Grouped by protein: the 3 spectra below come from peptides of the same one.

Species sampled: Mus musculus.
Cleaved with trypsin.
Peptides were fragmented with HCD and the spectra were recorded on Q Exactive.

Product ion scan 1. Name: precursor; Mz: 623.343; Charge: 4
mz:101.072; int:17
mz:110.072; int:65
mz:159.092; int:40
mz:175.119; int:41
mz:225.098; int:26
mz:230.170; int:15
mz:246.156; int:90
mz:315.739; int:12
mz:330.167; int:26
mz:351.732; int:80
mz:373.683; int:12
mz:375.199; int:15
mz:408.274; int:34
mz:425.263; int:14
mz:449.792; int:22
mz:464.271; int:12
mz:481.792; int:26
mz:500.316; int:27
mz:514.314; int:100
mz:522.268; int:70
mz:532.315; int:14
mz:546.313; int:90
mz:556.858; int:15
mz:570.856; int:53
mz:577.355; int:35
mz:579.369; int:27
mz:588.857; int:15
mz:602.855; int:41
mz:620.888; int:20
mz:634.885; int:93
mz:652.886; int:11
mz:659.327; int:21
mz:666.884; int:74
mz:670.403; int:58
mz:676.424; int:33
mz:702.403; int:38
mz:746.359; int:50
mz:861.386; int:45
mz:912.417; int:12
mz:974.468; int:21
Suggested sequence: [TMT6plex]-K[TMT6plex]DLM[Oxidation]ELQALIDSHFEAR, secure
Peak annotations:
246.16 → y2
546.31 → b5++
351.73 → b2++
666.88 → b7++
522.27 → y4
110.07 → immonium H
746.36 → y6
861.39 → y7
175.12 → y1
602.86 → b6++
702.40 → b8++
408.27 → b3++
481.79 → b4++
225.10 → internal SH
330.17 → y5++
974.47 → y8
659.33 → y5
101.07 → immonium Q
375.20 → y3
230.17 → tag ion
373.68 → y6++

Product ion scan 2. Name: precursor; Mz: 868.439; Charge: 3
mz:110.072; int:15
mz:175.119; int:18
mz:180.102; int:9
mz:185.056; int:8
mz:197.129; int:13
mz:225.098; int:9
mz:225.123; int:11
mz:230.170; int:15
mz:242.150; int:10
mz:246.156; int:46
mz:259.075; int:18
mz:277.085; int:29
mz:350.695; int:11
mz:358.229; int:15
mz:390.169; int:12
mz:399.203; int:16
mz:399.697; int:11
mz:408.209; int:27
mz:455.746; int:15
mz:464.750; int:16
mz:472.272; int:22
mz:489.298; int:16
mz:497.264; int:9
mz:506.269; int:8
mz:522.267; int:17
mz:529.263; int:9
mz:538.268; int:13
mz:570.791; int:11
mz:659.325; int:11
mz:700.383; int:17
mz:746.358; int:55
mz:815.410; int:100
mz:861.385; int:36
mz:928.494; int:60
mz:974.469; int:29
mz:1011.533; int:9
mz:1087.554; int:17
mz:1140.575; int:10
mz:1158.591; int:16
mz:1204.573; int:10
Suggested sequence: [TMT6plex]-QNK[Succinyl]DLM[Oxidation]ELQALIDSHFEAR, probable
Peak annotations:
815.41 → b4
928.49 → b5
746.36 → y6
246.16 → y2
861.39 → y7
277.09 → internal M[Oxidation]E
974.47 → y8
408.21 → b4++
472.27 → b2
175.12 → y1
259.08 → internal M[Oxidation]E-H2O
700.38 → b3
1087.55 → y9
522.27 → y4
1158.59 → y10
399.20 → b4-H2O++
464.75 → b5++
358.23 → b1
230.17 → tag ion
110.07 → immonium H
455.75 → b5-H2O++
538.27 → b6++
390.17 → internal LM[Oxidation]E
659.33 → y5
570.79 → y10-H2O++
350.70 → b3++
399.70 → b4-NH3++
1204.57 → b7
1140.58 → y10-H2O
242.15 → internal LQ
225.10 → internal SH
529.26 → b6-H2O++
1011.53 → b6-CH4SO

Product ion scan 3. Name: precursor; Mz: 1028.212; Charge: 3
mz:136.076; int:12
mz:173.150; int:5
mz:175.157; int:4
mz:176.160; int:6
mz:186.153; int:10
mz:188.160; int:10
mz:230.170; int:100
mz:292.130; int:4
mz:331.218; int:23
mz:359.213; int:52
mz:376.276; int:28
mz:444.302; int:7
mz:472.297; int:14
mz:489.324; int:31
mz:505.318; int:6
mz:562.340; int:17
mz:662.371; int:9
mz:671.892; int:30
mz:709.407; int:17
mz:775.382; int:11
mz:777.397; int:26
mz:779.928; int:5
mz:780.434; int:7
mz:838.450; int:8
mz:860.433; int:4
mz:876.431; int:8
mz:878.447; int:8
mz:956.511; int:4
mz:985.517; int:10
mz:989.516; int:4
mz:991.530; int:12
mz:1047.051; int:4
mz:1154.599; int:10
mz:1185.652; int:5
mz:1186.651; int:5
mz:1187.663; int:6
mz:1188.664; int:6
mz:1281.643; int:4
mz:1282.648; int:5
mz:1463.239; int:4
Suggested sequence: [TMT6plex]-ELW[Trp->Kynurenin]DTLYQLETDK[TMT6plex]FEFGEK[TMT6plex], probable
Peak annotations:
230.17 → tag ion
359.21 → b1
671.89 → y7++
376.28 → y1
777.40 → b4
331.22 → a1
709.41 → y4
562.34 → y3
472.30 → b2
136.08 → immonium Y
991.53 → b6
985.52 → y6
1154.60 → b7
662.37 → b3
878.45 → b5
838.45 → y5
444.30 → a2
780.43 → y9++ isotope
505.32 → y2
1282.65 → b8
779.93 → y9++
860.43 → b5-H2O
956.51 → y12-NH3++
292.13 → internal YQ

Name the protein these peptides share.
Troponin T, fast skeletal muscle (Tnnt3, Q9QZ47).

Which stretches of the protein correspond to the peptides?
QNKDLMELQALIDSHFEAR (78-96), KDLMELQALIDSHFEAR (80-96), ELWDTLYQLETDKFEFGEK (216-234).

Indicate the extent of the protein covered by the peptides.
They account for 38 of the protein's 272 residues (14%).